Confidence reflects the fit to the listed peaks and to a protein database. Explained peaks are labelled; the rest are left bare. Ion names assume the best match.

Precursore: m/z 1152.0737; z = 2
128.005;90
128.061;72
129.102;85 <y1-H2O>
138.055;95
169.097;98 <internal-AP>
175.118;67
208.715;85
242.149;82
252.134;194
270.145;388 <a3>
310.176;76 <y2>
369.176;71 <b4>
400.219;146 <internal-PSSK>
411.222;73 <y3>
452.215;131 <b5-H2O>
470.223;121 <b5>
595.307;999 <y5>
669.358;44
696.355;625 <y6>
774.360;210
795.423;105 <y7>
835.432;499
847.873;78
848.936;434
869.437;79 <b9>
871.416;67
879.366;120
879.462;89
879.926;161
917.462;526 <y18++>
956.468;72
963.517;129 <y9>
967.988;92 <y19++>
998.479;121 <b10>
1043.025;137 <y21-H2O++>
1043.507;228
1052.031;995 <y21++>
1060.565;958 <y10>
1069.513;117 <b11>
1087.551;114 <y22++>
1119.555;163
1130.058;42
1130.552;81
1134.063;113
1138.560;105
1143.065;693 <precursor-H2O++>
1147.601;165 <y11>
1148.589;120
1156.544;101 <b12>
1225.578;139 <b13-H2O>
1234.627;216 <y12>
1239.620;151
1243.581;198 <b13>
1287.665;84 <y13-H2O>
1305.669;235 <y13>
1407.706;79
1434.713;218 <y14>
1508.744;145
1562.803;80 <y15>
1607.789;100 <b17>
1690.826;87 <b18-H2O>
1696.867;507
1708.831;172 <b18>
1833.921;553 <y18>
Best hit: EAPATPSSKEASSPPAVTPSTYK, probability 0.99
Elemental formula: C100H159N25O37 | Monoisotopic mass: 2302.1329 Da | Intensity explained: 69% | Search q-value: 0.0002 | Organism: Homo sapiens | Precursor neutral mass: 2302.133 Da

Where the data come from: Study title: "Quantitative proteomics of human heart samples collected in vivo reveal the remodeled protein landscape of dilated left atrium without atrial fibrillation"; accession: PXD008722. Sample organism: Homo sapiens. Sample conditions: material: right atrium biopsy; clinical group: mitral valve regurgitation; fraction: 11. Proteins were subjected to digestion with trypsin. Spectra from Q Exactive, fragmentation method HCD.